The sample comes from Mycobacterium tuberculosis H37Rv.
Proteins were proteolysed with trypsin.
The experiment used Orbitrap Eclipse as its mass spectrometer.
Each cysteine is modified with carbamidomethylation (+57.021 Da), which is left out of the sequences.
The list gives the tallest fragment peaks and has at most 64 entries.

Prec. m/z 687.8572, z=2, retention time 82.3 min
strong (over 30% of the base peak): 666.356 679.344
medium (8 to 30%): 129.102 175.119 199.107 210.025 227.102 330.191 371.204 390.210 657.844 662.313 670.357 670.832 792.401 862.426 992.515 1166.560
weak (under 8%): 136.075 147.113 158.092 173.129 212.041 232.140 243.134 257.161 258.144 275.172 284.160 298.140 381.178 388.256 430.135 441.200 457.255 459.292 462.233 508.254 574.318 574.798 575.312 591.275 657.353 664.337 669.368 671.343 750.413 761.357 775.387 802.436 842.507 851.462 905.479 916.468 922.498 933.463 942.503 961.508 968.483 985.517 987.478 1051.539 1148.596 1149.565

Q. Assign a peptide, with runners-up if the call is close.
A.
1. PEPEATYQALQK	strong

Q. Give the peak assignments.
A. 147.113 y1, 275.172 y2, 388.256 y3, 459.292 y4, 750.413 y6, 851.462 y7, 922.498 y8, 1051.539 y9, 1148.596 y10, 574.798 y10²⁺, 227.102 b2, 129.102 y1-H2O, 257.161 y2-H2O, 258.144 y2-NH3, 905.479 y8-NH3, 199.107 a2, 298.140 internal-PEA, 136.075 Imm-Y

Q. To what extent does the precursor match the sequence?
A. That is an error of +12.5 ppm, since the calculated m/z is 687.8486.

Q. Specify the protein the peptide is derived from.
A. Chaperone protein ClpB (clpB, P9WPD1), residues 152 to 163.

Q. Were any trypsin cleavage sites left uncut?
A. None.

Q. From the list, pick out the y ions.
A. y1, y2, y3, y4, y6, y7, y8, y9 and y10.